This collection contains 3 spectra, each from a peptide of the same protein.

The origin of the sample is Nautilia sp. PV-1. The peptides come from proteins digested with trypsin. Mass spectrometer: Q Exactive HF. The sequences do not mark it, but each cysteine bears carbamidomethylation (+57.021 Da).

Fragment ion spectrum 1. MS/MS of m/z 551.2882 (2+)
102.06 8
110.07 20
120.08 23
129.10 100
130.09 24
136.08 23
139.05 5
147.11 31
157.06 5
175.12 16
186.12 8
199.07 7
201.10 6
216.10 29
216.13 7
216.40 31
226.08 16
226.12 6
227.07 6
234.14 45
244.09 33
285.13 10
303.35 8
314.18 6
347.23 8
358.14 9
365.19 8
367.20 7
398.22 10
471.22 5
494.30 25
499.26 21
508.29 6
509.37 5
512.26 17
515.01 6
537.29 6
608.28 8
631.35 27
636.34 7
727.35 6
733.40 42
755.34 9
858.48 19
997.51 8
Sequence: NENLHFISK 99%
Peak labels: immonium E 102.06 | immonium H 110.07 | immonium F 120.08 | y1-H2O 129.10 | y1-NH3 130.09 | y1 147.11 | a2 216.10 | y2-H2O 216.13 | b2-H2O 226.08 | b2-NH3 227.07 | y2 234.14 | b2 244.09 | internal-HF 285.13 | y3 347.23 | b3 358.14 | internal-NLH 365.19 | internal-LHF 398.22 | b4 471.22 | y4 494.30 | internal-NLHF 512.26 | b5 608.28 | y5 631.35 | a6 727.35 | b6 755.34 | y7 858.48

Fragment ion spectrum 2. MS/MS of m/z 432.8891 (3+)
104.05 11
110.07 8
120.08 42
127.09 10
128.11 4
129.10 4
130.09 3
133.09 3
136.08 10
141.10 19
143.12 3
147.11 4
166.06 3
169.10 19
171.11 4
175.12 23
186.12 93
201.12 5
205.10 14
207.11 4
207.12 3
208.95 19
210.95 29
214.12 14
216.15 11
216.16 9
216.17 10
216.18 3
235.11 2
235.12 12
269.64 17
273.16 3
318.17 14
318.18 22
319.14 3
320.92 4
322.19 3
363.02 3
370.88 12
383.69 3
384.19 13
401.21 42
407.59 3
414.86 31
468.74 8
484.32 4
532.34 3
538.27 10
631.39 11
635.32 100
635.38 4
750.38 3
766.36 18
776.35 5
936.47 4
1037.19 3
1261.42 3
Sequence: NVFGLMPHPER 99%
Peak labels: immonium M 104.05 | immonium H 110.07 | immonium F 120.08 | internal-GL-CO 143.12 | internal-GL 171.11 | y1 175.12 | a2 186.12 | internal-FG 205.10 | internal-PH-CO 207.12 | b2 214.12 | internal-PH 235.12 | y4++ 269.64 | y5++ 318.17 | y6++ 383.69 | y3-NH3 384.19 | y3 401.21 | y8++ 468.74 | y4 538.27 | y5 635.32 | y6 766.36 | y8 936.47

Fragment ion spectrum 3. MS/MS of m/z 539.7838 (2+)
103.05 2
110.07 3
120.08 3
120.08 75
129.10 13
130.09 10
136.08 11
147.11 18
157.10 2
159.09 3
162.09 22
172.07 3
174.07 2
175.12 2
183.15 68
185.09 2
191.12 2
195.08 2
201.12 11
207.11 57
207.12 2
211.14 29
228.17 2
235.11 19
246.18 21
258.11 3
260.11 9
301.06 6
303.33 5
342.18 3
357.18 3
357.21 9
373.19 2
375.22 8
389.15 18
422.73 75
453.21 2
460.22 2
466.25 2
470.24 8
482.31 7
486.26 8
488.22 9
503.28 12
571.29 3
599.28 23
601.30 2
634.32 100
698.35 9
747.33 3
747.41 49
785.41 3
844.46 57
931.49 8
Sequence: FSPIMQEVK 99%
Peak labels: immonium F 120.08 | y1-H2O 129.10 | y1-NH3 130.09 | y1 147.11 | internal-SP-CO 157.10 | internal-PI-CO 183.15 | internal-SP 185.09 | a2 207.11 | internal-PI 211.14 | y2-H2O 228.17 | b2 235.11 | y2 246.18 | internal-QE 258.11 | internal-MQ 260.11 | internal-PIM 342.18 | internal-QEV 357.18 | y3-H2O 357.21 | internal-IMQ 373.19 | y3 375.22 | internal-MQE 389.15 | y7++ 422.73 | y8++ 466.25 | internal-PIMQ 470.24 | y4-NH3 486.26 | internal-MQEV 488.22 | y4 503.28 | internal-PIMQE 599.28 | y5 634.32 | internal-PIMQEV 698.35 | y6 747.41 | y7 844.46 | y8 931.49

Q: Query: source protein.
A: Phosphoribosylformylglycinamidine synthase subunit PurQ (purQ, B9L8V3, Nautilia profundicola).

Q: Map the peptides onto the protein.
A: FSPIMQEVK (64-72), NENLHFISK (104-112), NVFGLMPHPER (192-202).

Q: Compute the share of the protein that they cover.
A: They account for 29 of the protein's 222 residues (13%).